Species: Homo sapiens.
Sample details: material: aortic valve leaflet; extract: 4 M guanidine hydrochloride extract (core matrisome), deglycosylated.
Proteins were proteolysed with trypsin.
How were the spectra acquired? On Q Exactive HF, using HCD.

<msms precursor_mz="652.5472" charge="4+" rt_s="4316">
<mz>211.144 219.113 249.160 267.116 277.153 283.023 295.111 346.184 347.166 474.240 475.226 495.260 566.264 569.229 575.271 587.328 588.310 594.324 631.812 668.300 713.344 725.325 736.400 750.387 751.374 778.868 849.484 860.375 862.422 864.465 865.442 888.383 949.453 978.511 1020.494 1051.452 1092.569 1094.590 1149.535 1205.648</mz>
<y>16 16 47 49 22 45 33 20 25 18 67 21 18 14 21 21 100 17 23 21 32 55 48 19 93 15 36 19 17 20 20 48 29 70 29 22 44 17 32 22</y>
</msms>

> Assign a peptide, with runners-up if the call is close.
GDHTTGVGYYMYIEASHMVYGQK
Reliability: high

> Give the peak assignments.
475.226: y8(2+)
495.260: y4
566.264: y10-H2O(2+)
569.229: b6
575.271: y10(2+)
594.324: y5
631.812: y11(2+)
668.300: b7
713.344: y12(2+)
725.325: b8
778.868: y13(2+)
862.422: y7
888.383: b9
949.453: y8
1020.494: y9
1051.452: b10
1149.535: y10

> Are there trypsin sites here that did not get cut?
Zero missed sites.

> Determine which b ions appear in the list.
b6, b7, b8, b9 and b10.